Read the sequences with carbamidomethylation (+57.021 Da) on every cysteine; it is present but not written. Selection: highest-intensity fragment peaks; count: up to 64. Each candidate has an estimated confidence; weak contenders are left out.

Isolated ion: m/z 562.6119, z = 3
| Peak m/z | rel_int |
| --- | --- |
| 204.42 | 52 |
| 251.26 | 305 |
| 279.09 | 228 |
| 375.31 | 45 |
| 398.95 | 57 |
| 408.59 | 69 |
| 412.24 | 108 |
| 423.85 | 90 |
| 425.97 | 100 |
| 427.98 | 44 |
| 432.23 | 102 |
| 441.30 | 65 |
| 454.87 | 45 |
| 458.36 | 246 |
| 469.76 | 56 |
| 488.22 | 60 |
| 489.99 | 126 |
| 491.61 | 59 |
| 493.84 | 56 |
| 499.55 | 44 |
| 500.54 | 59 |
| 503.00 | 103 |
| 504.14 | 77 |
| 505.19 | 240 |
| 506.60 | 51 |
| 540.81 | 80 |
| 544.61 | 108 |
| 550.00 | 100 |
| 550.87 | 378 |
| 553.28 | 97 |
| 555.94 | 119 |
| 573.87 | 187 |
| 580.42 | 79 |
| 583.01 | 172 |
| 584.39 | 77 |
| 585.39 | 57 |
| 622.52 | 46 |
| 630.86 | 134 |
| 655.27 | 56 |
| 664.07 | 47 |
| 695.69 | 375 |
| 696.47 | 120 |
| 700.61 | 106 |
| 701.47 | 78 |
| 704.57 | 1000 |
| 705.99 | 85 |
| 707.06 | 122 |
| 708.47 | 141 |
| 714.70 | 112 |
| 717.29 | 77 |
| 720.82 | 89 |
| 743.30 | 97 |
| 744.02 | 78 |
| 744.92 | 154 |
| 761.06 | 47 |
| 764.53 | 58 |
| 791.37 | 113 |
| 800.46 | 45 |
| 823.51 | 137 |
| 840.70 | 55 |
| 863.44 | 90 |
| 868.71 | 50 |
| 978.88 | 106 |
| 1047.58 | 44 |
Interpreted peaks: 708.47 (y6), 823.51 (y7), 412.24 (y7^2), 704.57 (y12^2), 279.09 (b2), 764.53 (b6), 863.44 (b7), 432.23 (b7^2), 489.99 (b8^2), 583.01 (b10^2), 695.69 (y12-H2O^2), 573.87 (b10-H2O^2), 251.26 (a2), 630.86 (y11^2 or b11-H2O^2)
Potential peptides:
#1 DYFKPLVDSVNNM[+15.9949]K - 99%
PTMs: oxidation on M13; Formula: C75H116N18O24S; Share of listed intensity explained: 42%; Residues whose order the peaks leave open: D1-Y2, F3-L6, S9-V10, N11-K14

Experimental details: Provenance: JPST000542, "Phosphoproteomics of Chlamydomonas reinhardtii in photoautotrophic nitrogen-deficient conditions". Digest: trypsin. Note that the instrument was LTQ Orbitrap. Fragment m/z values are accurate only to about 0.5.